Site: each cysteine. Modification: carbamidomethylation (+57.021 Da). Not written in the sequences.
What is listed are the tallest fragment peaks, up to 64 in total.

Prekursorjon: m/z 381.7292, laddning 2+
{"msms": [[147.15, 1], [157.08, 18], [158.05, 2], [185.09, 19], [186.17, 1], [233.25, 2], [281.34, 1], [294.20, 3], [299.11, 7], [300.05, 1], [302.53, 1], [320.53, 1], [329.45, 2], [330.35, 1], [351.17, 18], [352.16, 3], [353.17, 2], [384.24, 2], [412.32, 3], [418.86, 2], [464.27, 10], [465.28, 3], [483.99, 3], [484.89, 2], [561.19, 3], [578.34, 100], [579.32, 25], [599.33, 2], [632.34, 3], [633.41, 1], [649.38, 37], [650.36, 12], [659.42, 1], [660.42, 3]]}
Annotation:
* 147.15 = y1 +K
* 294.20 = y2 +F
* 351.17 = y3 +G
* 464.27 = y4 +L
* 578.34 = y5 +N
* 649.38 = y6 +A
* 185.09 = b2 +LA
* 299.11 = b3 +N
* 412.32 = b4 +L
* 632.34 = y6-NH3
* 599.33 = b6-NH3
* 157.08 = a2
* 384.24 = a4
* 352.16 = y3 isotope
* 465.28 = y4 isotope
* 579.32 = y5 isotope
* 633.41 = y6-NH3 isotope
* 650.36 = y6 isotope
Peptide: LANLGFK
Estimated probability: 0.99
Competing matches: none in contention
Elemental formula: C36H59N9O9; Monoisotopic mass: 761.4436 Da; Error: +0.4 ppm; Intensity explained: 90%; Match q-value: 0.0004; Protein match: Hexulose-6-phosphate synthase (sgaH, Q600L4)

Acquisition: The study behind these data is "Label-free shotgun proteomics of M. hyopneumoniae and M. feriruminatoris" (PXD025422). Species in the dataset: Mesomycoplasma hyopneumoniae 232 and Mycoplasma feriruminatoris. Cleaved with trypsin. Measured on LTQ Orbitrap Velos (CID). The fragment scans are low resolution (about ±0.5 m/z).